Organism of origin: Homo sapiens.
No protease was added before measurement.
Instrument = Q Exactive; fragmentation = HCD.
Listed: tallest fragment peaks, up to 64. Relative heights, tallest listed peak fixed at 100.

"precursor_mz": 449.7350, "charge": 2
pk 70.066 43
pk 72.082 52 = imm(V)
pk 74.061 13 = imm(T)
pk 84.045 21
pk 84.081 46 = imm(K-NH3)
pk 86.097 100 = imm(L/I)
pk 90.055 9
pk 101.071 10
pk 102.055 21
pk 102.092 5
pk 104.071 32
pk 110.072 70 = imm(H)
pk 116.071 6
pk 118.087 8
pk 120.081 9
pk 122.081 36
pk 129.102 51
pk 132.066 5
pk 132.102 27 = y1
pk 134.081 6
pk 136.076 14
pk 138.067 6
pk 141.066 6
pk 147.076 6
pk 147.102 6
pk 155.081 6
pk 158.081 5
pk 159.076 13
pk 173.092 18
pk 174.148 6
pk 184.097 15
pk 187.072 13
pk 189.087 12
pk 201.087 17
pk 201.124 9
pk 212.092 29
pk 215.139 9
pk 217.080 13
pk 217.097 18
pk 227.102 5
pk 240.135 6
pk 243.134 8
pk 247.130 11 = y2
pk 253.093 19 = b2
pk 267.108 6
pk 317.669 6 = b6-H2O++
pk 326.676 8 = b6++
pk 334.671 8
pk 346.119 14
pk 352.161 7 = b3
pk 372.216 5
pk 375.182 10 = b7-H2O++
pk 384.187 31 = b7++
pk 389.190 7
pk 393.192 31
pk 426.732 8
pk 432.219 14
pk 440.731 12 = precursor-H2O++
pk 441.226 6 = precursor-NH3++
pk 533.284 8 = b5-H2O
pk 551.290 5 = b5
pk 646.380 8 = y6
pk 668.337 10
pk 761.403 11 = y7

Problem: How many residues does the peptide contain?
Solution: 8 residues.

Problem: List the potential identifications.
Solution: HDVKATDL 0.99

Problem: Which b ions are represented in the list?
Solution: b2, b3, b5, b6 and b7.